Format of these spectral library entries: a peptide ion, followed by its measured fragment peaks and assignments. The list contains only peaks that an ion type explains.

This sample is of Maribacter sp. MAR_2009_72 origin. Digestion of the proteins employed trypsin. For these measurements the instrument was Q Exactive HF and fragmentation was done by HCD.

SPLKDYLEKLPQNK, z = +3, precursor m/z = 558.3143
{129.102, 999} "y1-H2O"; {130.086, 97} "y1-NH3"; {136.075, 103} "imm(Y)"; {147.112, 118} "y1"; {157.097, 167} "a2"; {185.091, 144} "b2";
{244.130, 63} "y2-NH3"; {261.155, 158} "y2"; {298.175, 49} "b3"; {340.162, 49} "int. PQN"; {400.709, 89} "b7-NH3(2+)"; {469.243, 50} "y4-NH3";
{486.266, 676} "y4"; {529.304, 188} "y13(3+)"; {541.302, 68} "b5"; {552.305, 43} "parent-H2O(3+)"; {566.821, 51} "y9(2+)"; {585.330, 62} "b10-H2O(2+)";
{594.333, 80} "b10(2+)"; {599.351, 166} "y5"; {688.380, 132} "y11(2+)"; {704.359, 84} "b6"; {727.442, 104} "y6"; {744.923, 108} "y12(2+)";
{817.442, 67} "b7"; {856.488, 93} "y7"; {946.485, 139} "b8"
Probability: 99%